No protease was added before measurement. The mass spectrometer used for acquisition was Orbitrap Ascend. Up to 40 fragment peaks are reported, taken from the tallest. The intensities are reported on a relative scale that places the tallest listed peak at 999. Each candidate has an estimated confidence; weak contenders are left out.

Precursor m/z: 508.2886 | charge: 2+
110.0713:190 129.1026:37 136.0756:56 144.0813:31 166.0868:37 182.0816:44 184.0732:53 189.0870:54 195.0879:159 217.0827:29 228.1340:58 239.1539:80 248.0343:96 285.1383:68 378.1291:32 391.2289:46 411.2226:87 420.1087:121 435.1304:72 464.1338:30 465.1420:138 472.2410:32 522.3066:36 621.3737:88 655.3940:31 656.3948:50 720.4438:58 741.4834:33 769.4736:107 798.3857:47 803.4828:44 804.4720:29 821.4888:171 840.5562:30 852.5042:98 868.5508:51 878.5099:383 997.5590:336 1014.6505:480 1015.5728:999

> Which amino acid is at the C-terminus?
Tyrosine, i.e. Y.

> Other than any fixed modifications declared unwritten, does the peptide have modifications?
No modification to report.

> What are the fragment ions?
y1 at 182.0816; y4 at 522.3066; y5 at 621.3737; y6 at 720.4438; y7 at 821.4888; y8 at 878.5099; b2 at 195.0879; y7-H2O at 803.4828; p at 1015.5728; H immonium at 110.0713; Y immonium at 136.0756

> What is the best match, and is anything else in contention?
HGTVVALRY (confidence 0.99)

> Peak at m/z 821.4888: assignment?
Identity of m/z 821.4888: y7 - the last 7 residues (TVVALRY), charge 1+.

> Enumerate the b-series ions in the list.
b2.

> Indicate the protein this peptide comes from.
Sialate O-acetylesterase (SIAE, Q9HAT2), residues 472 to 480.

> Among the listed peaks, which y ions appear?
y1, y4, y5, y6, y7 and y8.